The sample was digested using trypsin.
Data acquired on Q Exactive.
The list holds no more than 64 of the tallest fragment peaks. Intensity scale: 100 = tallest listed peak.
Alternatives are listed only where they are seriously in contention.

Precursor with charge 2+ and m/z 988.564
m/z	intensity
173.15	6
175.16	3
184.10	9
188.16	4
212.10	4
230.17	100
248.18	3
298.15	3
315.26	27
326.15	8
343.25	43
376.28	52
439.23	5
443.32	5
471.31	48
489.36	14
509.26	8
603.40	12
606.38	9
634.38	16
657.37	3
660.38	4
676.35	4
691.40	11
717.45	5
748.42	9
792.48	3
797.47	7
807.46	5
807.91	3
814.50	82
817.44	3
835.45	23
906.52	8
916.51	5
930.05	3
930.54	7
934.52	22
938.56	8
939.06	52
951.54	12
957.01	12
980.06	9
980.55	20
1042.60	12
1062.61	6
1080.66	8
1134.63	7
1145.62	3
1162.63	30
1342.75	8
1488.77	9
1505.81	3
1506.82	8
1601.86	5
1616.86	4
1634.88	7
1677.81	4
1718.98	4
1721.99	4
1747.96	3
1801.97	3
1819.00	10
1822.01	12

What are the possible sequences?
(+229.16)-IQYGGSVK(+100.02)PNNIK(+229.16)
Reliability: probable

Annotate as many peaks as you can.
230.17 intact tag | 814.50 y5+ | 376.28 y1+ | 471.31 b2+ | 343.25 b1+ | 1162.63 b8+ | 315.26 a1+ | 835.45 b6+ | 934.52 b7+ | 634.38 b3+ | 489.36 y2+ | 603.40 y3+ | 1042.60 y6+ | 691.40 b4+ | 748.42 b5+ | 606.38 a3+ | 326.15 int(PNN) | 906.52 a7+ | 1342.75 y10+ | 797.47 y5-NH3+ | 1134.63 a8+ | 916.51 b7-H2O+ | 717.45 y4+ | 443.32 a2+ | 807.46 a6+ | 439.23 int(PNNI) | 212.10 int(PN) | 1616.86 y12-NH3+ | 1505.81 y11+ | 817.44 y12++

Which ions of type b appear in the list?
b1, b2, b3, b4, b5, b6, b7 and b8.

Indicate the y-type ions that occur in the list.
y1, y2, y3, y4, y5, y6, y10, y11 and y12.

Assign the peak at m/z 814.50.
The peak at m/z 814.50 is assigned to y5+, which represents the last 5 residues (PNNIK), charge 1+.